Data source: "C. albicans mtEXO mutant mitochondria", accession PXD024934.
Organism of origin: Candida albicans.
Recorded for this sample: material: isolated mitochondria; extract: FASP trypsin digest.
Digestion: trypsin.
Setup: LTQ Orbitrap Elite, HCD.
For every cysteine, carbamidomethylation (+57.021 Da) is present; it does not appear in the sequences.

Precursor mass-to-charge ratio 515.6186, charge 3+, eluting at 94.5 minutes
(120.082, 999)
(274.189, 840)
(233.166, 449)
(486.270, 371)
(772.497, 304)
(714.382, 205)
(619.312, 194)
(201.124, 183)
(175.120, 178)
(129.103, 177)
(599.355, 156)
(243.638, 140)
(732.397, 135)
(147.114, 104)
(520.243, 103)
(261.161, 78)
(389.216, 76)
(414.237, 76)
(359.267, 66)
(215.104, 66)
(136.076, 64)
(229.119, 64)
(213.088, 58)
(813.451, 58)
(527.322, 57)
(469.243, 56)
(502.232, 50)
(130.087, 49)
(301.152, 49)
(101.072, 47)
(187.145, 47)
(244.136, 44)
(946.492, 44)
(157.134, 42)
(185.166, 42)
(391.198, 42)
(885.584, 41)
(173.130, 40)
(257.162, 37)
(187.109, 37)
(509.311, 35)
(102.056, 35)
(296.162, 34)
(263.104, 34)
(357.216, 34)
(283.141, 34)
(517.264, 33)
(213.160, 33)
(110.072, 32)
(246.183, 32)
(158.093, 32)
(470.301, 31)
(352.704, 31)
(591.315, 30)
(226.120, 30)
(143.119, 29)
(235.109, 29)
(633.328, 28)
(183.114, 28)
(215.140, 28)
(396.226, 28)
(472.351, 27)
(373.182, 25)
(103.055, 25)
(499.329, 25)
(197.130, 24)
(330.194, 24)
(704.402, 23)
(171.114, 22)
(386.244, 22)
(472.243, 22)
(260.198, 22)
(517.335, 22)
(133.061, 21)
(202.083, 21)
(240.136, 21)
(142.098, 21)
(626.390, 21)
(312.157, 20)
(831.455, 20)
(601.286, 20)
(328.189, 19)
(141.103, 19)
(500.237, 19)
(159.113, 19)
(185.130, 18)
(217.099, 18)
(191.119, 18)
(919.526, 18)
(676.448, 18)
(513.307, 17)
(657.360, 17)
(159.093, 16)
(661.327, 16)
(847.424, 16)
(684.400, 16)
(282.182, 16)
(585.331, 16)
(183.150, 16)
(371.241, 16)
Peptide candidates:
- FDKEVIVDLPDVR (secure)
Mods: none | Calculated monoisotopic mass: 1543.8246 Da | Mass error: +6.1 ppm | Intensity explained: 62% | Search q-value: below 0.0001 | Protein match: I-AAA protease (YME1, A0A1D8PME0) | Residues: 383-395 | Precursor neutral mass: 1543.834 Da
Assigned peaks: 120.082 (imm. F), 274.189 (y2), 486.270 (y4), 714.382 (y6), 619.312 (b5), 201.124 (internal-EV-CO), 175.120 (y1), 599.355 (y5), 243.638 (y4++), 732.397 (b6), 520.243 (b4), 389.216 (y3), 215.104 (internal-VD), 229.119 (internal-EV), 213.088 (internal-PD), 813.451 (y7), 469.243 (y4-NH3), 502.232 (b4-H2O), 301.152 (b5-H2O++), 946.492 (b8), 185.166 (internal-VI-CO), 391.198 (b3), 257.162 (y2-NH3), 187.109 (internal-VD-CO), 102.056 (imm. E), 263.104 (b2), 357.216 (internal-KEV), 213.160 (internal-VI), 158.093 (y1-NH3), 470.301 (internal-KEVI), 591.315 (a5), 235.109 (a2), 704.402 (a6), 472.243 (internal-DKEV), 312.157 (internal-PDV), 328.189 (internal-IVD), 513.307 (y9++)